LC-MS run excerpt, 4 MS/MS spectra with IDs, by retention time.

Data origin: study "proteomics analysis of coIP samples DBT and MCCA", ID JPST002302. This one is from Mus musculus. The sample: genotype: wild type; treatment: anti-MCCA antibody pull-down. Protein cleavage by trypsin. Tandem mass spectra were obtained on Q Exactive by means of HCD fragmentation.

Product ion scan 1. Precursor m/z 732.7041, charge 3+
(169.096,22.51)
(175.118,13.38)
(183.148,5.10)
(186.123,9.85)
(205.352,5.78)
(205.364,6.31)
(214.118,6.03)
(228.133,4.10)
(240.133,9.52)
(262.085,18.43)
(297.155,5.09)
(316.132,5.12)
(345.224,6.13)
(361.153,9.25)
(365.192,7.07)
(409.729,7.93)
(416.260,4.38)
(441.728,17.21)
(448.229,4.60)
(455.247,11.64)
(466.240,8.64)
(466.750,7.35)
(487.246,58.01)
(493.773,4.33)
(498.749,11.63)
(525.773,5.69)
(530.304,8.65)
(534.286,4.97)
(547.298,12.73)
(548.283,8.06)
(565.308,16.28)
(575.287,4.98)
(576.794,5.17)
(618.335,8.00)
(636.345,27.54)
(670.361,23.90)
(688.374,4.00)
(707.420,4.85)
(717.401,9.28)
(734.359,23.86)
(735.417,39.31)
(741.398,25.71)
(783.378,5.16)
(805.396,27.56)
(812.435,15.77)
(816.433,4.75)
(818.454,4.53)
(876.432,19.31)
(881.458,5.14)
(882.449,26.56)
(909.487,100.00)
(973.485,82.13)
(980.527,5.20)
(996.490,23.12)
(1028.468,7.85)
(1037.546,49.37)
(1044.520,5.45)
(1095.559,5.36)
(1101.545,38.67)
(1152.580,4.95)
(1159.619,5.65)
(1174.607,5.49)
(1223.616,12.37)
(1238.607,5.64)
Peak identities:
m/z 909.487: y10-CH4SO
m/z 973.485: y10
m/z 487.246: y10^2
m/z 1037.546: y12-CH4SO
m/z 735.417: b8
m/z 1101.545: y12
m/z 805.396: y8
m/z 636.345: b7
m/z 882.449: b9
m/z 741.398: y8-CH4SO
m/z 670.361: y7-CH4SO
m/z 734.359: y7
m/z 996.490: b10
m/z 169.096: int. AP
m/z 876.432: y9
m/z 262.085: int. M(+15.99)N
m/z 441.728: b9^2
m/z 565.308: b6
m/z 812.435: y9-CH4SO
m/z 175.118: y1
m/z 547.298: b6-H2O
m/z 1223.616: b13
m/z 455.247: y10-CH4SO^2
m/z 498.749: b10^2
m/z 186.123: int. NV-CO
m/z 240.133: int. APA
m/z 717.401: b8-H2O
m/z 361.153: int. VM(+15.99)N
m/z 530.304: y5
m/z 466.240: b5
m/z 548.283: b11^2
m/z 618.335: b7-H2O
m/z 365.192: b4
m/z 345.224: y3
m/z 214.118: int. NV
m/z 1159.619: b13-CH4SO
m/z 1044.520: y11
m/z 1095.559: b11
m/z 980.527: y11-CH4SO
m/z 576.794: b12^2
m/z 297.155: int. GAPA
m/z 1152.580: b12
m/z 707.420: a8
m/z 448.229: b5-H2O
m/z 818.454: b9-CH4SO
m/z 416.260: y4
m/z 228.133: b3
Ranking:
- GGLHTVAVM(+15.99)NVGAPAAGM(+15.99)NAAVR, 99%
Chemical formula: C91H154N30O29S2; Error: -1.6 ppm; Cleavages seen: 18 of 22; Protein: ATP-dependent 6-phosphofructokinase, muscle type (Pfkm, P47857); Protein's organism: Mus musculus; Order not fixed by the main ion series: G1-L3, G17-M18, A21-V22

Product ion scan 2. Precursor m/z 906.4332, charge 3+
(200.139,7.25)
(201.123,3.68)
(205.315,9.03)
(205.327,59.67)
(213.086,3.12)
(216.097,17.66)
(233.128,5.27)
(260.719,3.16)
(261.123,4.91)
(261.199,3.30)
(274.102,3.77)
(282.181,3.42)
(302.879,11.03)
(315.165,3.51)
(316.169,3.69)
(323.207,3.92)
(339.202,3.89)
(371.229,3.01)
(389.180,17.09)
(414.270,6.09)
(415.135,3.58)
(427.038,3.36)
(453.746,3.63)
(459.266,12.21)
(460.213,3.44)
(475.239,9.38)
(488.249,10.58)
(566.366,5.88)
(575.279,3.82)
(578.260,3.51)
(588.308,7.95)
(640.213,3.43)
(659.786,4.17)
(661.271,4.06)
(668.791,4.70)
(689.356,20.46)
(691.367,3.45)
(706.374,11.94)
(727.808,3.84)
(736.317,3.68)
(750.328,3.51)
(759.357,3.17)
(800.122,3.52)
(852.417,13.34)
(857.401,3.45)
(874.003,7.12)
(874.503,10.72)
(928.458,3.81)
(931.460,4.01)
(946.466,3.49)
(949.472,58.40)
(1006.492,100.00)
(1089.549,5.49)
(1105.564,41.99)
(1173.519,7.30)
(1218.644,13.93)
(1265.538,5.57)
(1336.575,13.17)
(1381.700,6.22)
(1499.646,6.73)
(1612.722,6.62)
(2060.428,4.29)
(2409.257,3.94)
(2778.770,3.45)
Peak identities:
m/z 1006.492: y9
m/z 949.472: y8
m/z 1105.564: y10
m/z 689.356: y6
m/z 1218.644: y11
m/z 852.417: y7
m/z 1336.575: b12
m/z 459.266: y4
m/z 475.239: y8^2
m/z 588.308: y5
m/z 1173.519: b11
m/z 200.139: b2
m/z 1499.646: b13
m/z 1612.722: b14
m/z 1381.700: y12
m/z 233.128: int. PY-CO
m/z 261.123: int. PY
m/z 668.791: b12^2
m/z 659.786: b12-H2O^2
m/z 931.460: y8-H2O
m/z 274.102: int. TGD
m/z 201.123: int. VT
m/z 750.328: b13^2
m/z 578.260: b11-H2O^2
m/z 282.181: b3-NH3
Ranking:
- AKVTGDEWGDNYYLVGPYTEQGVR, 90%
Chemical formula: C122H177N31O40; Error: +0.3 ppm; Cleavages seen: 11 of 23; Protein: Glycogen [starch] synthase, muscle (Gys1, Q9Z1E4); Protein's organism: Mus musculus; Order not fixed by the main ion series: A1-K2, V3-N11, Q21-R24

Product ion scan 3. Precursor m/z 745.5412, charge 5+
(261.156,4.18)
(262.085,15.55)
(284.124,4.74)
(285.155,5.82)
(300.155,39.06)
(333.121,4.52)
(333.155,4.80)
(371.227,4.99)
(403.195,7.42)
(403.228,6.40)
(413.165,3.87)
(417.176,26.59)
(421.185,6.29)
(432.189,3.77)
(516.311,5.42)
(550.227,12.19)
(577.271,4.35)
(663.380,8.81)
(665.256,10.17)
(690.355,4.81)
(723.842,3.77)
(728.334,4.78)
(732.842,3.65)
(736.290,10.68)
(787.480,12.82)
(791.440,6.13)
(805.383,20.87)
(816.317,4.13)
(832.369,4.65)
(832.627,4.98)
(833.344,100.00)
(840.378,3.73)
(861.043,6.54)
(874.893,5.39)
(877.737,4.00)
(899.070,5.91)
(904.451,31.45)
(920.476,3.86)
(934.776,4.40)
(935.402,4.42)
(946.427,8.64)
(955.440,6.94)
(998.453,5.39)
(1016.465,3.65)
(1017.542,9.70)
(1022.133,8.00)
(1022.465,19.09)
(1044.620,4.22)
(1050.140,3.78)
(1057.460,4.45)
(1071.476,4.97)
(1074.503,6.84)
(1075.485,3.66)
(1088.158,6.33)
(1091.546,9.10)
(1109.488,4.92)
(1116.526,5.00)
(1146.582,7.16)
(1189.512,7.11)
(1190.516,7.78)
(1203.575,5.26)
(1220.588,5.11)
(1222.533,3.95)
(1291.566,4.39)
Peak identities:
m/z 833.344: y7
m/z 300.155: b3
m/z 417.176: y7^2
m/z 1022.465: y26^3 13C
m/z 262.085: int. NM(+15.99)
m/z 550.227: y4
m/z 736.290: y6
m/z 665.256: y5
m/z 946.427: y8
m/z 1022.133: y26^3
m/z 1190.516: y10 13C
m/z 1189.512: y10
m/z 955.440: y24^3
m/z 861.043: y21^3
m/z 421.185: y3
m/z 285.155: int. AVN
m/z 998.453: y25^3
m/z 284.124: int. PAD
m/z 333.121: int. NM(+15.99)A
m/z 1057.460: y9-NH3
m/z 935.402: y15^2
m/z 261.156: y2
m/z 816.317: y7-NH3
m/z 1222.533: y20^2
m/z 413.165: int. PADE
m/z 432.189: int. AVNM(+15.99)
m/z 723.842: y12-H2O^2
m/z 732.842: y12^2
Ranking:
- VEAVNM(+15.99)AEGIIHDTETKM(+15.99)EEFKDQLPADEC(+57.02)NK, 99%
Chemical formula: C155H247N41O59S3; Error: -1.4 ppm; Cleavages seen: 16 of 31; Protein: Stress-70 protein, mitochondrial (Hspa9, P38647); Protein's organism: Mus musculus; Order not fixed by the main ion series: V1-A3, V4-M6, G9-I11, D13-K17, M18-E20, F21-K22, D23-Q24, N31-K32

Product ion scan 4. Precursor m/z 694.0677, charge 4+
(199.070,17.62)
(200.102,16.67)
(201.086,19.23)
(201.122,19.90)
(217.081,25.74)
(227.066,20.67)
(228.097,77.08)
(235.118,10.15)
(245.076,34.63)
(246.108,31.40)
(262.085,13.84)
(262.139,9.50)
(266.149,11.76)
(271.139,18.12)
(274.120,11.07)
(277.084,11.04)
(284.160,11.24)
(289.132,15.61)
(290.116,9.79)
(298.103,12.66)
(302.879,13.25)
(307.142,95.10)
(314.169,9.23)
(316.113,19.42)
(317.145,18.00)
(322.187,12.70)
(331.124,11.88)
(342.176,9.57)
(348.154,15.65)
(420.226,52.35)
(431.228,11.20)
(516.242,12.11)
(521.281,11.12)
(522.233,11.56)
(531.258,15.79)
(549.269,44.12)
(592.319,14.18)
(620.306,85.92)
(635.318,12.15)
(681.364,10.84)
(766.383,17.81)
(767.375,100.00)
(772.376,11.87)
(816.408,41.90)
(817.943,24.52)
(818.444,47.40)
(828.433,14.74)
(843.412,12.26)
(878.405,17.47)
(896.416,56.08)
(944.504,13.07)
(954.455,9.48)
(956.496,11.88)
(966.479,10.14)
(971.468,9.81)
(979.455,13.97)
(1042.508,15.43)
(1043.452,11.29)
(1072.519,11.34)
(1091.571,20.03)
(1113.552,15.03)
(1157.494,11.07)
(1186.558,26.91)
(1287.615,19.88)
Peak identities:
m/z 767.375: y6
m/z 307.142: y2
m/z 620.306: y5
m/z 228.097: b3-H2O
m/z 896.416: y7
m/z 420.226: y3
m/z 549.269: y4
m/z 246.108: b3
m/z 217.081: int. SE
m/z 201.122: int. LS
m/z 1287.615: b13
m/z 201.086: int. AE
m/z 271.139: int. AAQ
m/z 317.145: b4
m/z 766.383: b8
m/z 199.070: int. SE-H2O
m/z 878.405: y7-H2O
m/z 200.102: int. AQ
m/z 531.258: y4-H2O
m/z 348.154: int. EFA
m/z 289.132: y2-H2O
m/z 979.455: y8-CH4SO
m/z 262.085: int. NM(+15.99)
m/z 322.187: int. AIH
m/z 635.318: int. PGYGFL
m/z 516.242: b6
m/z 331.124: int. SEN
m/z 522.233: y8^2
m/z 1043.452: y8
m/z 274.120: int. LC(+57.02)
m/z 1157.494: y9
m/z 277.084: int. M(+15.99)E
m/z 235.118: int. HP
m/z 290.116: y2-NH3
m/z 342.176: int. AAQA
m/z 314.169: int. AEL
Ranking:
- SSAAQAIHPGYGFLSENM(+15.99)EFAELC(+57.02)K, 99%
Chemical formula: C121H181N31O40S2; Error: -3.8 ppm; Cleavages seen: 13 of 24; Protein: Methylcrotonoyl-CoA carboxylase subunit alpha, mitochondrial (Mccc1, Q99MR8); Protein's organism: Mus musculus; Order not fixed by the main ion series: S1-A3, Q5-A6, I7-H8, P9-F13, L14-E16, C24-K25